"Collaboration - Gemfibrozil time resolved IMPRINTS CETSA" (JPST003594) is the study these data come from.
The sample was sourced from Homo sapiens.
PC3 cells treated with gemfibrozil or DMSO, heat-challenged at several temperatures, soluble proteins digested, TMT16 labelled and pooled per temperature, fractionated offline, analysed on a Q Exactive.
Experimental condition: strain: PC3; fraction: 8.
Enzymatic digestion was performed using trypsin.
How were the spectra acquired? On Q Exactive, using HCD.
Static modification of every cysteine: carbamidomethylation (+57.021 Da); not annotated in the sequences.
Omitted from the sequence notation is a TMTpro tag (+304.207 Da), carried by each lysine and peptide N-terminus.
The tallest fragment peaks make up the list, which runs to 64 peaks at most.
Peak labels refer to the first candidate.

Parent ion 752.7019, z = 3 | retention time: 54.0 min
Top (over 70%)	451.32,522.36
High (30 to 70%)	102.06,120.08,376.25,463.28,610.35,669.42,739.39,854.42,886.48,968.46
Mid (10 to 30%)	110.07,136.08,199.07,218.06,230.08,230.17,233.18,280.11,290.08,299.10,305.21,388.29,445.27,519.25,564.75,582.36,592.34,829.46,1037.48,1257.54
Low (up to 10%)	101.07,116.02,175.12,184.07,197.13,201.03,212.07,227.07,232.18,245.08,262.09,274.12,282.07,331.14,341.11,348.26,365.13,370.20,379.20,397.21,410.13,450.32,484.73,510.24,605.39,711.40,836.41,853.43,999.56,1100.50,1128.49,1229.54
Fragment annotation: {"y1": 451.32, "y2": 522.36, "y3": 669.42, "y4": 829.46, "y5": 886.48, "y6": 999.56, "b1": 376.25, "b2": 463.28, "b3": 610.35, "b4": 739.39, "b5": 854.42, "b6": 968.46, "b7": 1128.49, "b8": 1257.54, "b2-H2O": 445.27, "b3-H2O": 592.34, "b5-H2O": 836.41, "a1": 348.26, "a3": 582.36, "a4": 711.40, "a7": 1100.50, "a8": 1229.54, "internal GC": 218.06, "internal EN[+0.9840]-H2O": 227.07, "internal N[+0.9840]N": 230.08, "internal EN[+0.9840]": 245.08, "internal CE-CO": 262.09, "internal CE": 290.08, "internal IGC": 331.14, "internal GCF": 365.13, "imm E": 102.06, "imm F": 120.08, "cleaved tag": 305.21}
Candidates:
  ASFEN[+0.9840]NCEIGCFAK [highly likely, 90%]
  ASFENN[+0.9840]CEIGCFAK [less likely, 10%]
Elemental formula: C85[13C]14H152N20[15N]4O31S2
Share of listed intensity explained: 75%
Bond coverage: 13 of 13
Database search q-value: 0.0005
Protein: Eukaryotic translation initiation factor 6 (EIF6, P56537)
Precursor neutral mass: 2255.084 Da